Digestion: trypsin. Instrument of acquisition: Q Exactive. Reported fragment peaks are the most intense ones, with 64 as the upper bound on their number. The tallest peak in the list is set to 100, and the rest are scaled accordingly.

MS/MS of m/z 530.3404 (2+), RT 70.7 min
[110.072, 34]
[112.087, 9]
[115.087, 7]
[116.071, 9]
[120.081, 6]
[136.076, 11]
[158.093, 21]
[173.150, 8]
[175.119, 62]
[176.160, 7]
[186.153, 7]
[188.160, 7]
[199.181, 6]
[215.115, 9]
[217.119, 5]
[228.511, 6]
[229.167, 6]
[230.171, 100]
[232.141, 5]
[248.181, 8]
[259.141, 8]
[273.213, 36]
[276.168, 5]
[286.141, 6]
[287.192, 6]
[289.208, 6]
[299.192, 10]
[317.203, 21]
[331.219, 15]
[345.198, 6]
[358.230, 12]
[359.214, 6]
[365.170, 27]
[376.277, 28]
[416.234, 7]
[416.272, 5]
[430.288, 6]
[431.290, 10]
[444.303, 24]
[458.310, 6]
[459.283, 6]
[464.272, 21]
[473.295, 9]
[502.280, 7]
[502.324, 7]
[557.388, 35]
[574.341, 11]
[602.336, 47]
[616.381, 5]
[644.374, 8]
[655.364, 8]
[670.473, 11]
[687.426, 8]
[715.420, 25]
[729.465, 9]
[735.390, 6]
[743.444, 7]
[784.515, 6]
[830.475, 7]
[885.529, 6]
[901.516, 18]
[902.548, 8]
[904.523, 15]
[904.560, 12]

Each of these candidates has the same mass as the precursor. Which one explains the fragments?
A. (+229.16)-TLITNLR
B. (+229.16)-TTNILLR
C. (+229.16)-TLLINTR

Best fit: C

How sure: 0.85
Other possibilities: (+229.16)-TLLLNTR 0.15
Labelled peaks for the leading candidate:
* 175.119 = y1
* 276.168 = y2
* 616.381 = y5
* 729.465 = y6
* 331.219 = b1
* 444.303 = b2
* 557.388 = b3
* 670.473 = b4
* 784.515 = b5
* 158.093 = y1-NH3
* 259.141 = y2-NH3
* 112.087 = immonium R-NH3
* 230.171 = whole tag